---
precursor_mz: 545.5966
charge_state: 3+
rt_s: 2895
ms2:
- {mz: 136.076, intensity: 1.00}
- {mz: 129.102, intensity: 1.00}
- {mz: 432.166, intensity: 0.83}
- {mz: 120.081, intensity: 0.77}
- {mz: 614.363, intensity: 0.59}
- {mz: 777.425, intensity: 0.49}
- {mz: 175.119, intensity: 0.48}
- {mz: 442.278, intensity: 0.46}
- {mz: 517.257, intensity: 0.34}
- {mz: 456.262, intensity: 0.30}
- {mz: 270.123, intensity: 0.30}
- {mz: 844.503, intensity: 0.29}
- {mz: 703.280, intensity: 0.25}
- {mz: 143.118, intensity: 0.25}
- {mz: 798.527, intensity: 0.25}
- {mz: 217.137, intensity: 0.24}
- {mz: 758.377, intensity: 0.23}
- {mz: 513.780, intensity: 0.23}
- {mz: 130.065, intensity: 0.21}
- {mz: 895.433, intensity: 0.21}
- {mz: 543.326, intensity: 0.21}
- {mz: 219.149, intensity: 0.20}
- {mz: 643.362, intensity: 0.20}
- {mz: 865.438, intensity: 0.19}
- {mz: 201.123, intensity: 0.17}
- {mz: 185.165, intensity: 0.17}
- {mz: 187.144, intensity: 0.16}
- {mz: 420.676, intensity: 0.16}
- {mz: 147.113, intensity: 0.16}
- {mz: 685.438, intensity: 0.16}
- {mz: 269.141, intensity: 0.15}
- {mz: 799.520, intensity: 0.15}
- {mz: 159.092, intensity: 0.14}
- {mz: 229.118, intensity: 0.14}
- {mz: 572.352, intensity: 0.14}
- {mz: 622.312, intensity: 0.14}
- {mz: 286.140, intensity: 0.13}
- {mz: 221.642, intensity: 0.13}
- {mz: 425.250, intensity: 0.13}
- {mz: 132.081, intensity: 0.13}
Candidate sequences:
- QWYENHYATPLGR (prob. 0.90)
Mods: none
Elemental formula: C75H103N21O21
Precursor mass error: +2.6 ppm
Bonds covered: 5 of 12
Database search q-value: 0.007
Matched peaks:
136.076,immonium Y
159.092,immonium W
175.119,y1
221.642,y4++
420.676,b6-H2O++
425.250,y4-NH3
442.278,y4
543.326,y5
614.363,y6
703.280,b5-H2O
777.425,y7

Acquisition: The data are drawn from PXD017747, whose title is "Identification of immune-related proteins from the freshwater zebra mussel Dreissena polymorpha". Organism of origin: Dreissena polymorpha. Digested with trypsin. Data acquired on Q Exactive HF.